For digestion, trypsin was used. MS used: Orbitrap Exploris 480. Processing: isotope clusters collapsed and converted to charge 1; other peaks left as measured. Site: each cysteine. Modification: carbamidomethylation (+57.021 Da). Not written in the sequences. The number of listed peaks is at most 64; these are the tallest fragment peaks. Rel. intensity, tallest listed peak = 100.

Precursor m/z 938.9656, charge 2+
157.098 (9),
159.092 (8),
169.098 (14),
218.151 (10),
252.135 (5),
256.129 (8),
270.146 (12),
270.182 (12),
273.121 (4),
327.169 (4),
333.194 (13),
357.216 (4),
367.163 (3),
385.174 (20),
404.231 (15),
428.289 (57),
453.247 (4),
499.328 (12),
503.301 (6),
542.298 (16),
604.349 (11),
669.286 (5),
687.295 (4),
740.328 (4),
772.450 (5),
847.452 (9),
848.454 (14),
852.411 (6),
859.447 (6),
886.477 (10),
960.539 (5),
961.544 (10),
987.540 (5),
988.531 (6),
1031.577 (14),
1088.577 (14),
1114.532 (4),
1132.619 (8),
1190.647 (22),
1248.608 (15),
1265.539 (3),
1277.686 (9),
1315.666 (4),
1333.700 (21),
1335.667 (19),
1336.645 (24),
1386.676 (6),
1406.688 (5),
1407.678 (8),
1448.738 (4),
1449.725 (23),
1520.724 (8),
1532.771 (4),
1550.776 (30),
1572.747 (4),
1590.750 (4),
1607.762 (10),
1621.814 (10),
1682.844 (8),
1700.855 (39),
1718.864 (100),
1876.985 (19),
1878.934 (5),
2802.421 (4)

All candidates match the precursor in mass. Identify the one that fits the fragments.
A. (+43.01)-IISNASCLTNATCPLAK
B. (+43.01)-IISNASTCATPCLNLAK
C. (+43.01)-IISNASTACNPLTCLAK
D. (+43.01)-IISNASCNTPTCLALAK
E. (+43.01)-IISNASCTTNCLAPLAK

E, that is, (+43.01)-IISNASCTTNCLAPLAK. Matched b and y ions stand at 11 for A, 10 for B, 10 for C, 10 for D and 16 for E.

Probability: 90%
Peak identities:
m/z 157.098: b1
m/z 218.151: y2
m/z 270.182: b2
m/z 273.121: int. SNA
m/z 357.216: b3
m/z 428.289: y4
m/z 453.247: b4-18
m/z 499.328: y5
m/z 542.298: b5
m/z 772.450: y7
m/z 852.411: y16-17(2+)
m/z 886.477: y8
m/z 987.540: y9
m/z 1088.577: y10
m/z 1248.608: y11
m/z 1265.539: b11
m/z 1335.667: y12
m/z 1406.688: y13
m/z 1520.724: y14
m/z 1590.750: y15-17
m/z 1607.762: y15